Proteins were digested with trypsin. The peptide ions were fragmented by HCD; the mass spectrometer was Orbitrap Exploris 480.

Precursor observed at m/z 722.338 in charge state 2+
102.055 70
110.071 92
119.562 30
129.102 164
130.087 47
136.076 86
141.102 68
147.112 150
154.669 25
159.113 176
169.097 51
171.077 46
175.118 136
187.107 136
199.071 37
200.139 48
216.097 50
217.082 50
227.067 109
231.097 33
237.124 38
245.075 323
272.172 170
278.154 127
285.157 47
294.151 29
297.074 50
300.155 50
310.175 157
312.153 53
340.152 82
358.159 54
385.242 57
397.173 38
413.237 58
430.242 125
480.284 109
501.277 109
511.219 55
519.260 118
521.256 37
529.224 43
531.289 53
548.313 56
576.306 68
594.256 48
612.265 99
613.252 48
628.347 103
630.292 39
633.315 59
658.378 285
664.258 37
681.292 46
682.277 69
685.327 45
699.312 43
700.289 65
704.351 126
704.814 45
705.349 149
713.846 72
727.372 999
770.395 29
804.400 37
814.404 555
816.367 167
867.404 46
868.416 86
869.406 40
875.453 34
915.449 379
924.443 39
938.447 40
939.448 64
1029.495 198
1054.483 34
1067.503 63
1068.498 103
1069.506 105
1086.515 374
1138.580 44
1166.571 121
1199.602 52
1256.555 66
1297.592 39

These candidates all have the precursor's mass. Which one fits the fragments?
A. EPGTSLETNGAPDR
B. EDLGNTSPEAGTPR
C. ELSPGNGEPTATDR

B, which is EDLGNTSPEAGTPR. Matched ions (b and y): 1 for A, 13 for B and 1 for C.

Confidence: 99%
Matched peaks: y1 = 175.12 | y2 = 272.17 | y4 = 430.24 | y5 = 501.28 | y7 = 727.37 | y8 = 814.40 | y9 = 915.45 | y10 = 1029.50 | y11 = 1086.52 | y12 = 1199.60 | b2 = 245.08 | b3 = 358.16 | b5 = 529.22 | y11-H2O = 1068.50 | y13-NH3 = 1297.59 | b2-H2O = 227.07 | b3-H2O = 340.15 | b4-H2O = 397.17 | b5-H2O = 511.22 | b6-H2O = 612.27 | a1 = 102.06 | a2 = 217.08 | internal NT = 216.10 | internal LGN = 285.16 | y11-H2O M+1 = 1069.51